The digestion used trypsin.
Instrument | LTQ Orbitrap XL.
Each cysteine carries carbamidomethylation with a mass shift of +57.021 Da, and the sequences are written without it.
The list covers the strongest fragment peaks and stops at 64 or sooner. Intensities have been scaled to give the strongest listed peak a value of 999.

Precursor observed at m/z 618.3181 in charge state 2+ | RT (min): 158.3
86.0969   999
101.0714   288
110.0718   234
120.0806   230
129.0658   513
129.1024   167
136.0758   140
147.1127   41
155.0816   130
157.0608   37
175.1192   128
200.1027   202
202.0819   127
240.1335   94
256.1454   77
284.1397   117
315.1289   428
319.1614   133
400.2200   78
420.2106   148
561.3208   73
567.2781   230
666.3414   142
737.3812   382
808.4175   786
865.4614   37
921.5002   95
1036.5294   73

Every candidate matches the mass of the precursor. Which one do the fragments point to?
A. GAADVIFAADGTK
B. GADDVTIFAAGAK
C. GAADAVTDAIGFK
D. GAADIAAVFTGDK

Option: D; peptide: GAADIAAVFTGDK.

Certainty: 0.99
Fragment annotation: 86.0969: immonium L/I, 101.0714: a2, 120.0806: immonium F, 129.0658: b2, 129.1024: y1-H2O, 147.1127: y1, 200.1027: b3, 315.1289: b4, 319.1614: y3, 420.2106: y4, 567.2781: y5, 666.3414: y6, 737.3812: y7, 808.4175: y8, 921.5002: y9, 1036.5294: y10